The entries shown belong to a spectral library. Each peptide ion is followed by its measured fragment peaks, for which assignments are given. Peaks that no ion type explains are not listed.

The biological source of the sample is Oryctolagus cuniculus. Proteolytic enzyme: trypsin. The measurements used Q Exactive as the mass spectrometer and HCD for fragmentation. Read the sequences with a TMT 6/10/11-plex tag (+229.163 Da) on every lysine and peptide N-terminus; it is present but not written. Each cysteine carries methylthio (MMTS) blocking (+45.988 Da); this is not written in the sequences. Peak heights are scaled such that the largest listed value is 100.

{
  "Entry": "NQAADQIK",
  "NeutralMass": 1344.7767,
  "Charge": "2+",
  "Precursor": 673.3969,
  "peakList": [[230.170, 100, "cleaved tag"], [316.218, 9, "a1"], [344.213, 38, "b1"], [376.275, 53, "y1"], [444.277, 14, "a2"], [472.271, 26, "b2"], [489.360, 18, "y2"], [515.318, 5, "a3"], [543.309, 17, "b3"], [600.389, 10, "y3-NH3"], [614.345, 13, "b4"], [617.418, 31, "y3"], [664.881, 19, "p-NH3²⁺"], [729.373, 53, "b5"], [732.445, 12, "y4"], [803.482, 8, "y5"], [857.431, 31, "b6"], [874.518, 15, "y6"], [970.514, 15, "b7"]]
}
Chance of being right: 0.99

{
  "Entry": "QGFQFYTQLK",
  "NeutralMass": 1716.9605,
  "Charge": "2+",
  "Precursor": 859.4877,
  "peakList": [[230.170, 100, "cleaved tag"], [358.228, 16, "b1"], [376.275, 31, "y1"], [415.249, 17, "b2"], [489.358, 14, "y2"], [562.317, 21, "b3"], [617.415, 7, "y3"], [662.382, 10, "a4"], [690.377, 27, "b4"], [837.442, 8, "b5"], [881.530, 12, "y5"], [1360.736, 11, "y9"]]
}
Chance of being right: 0.99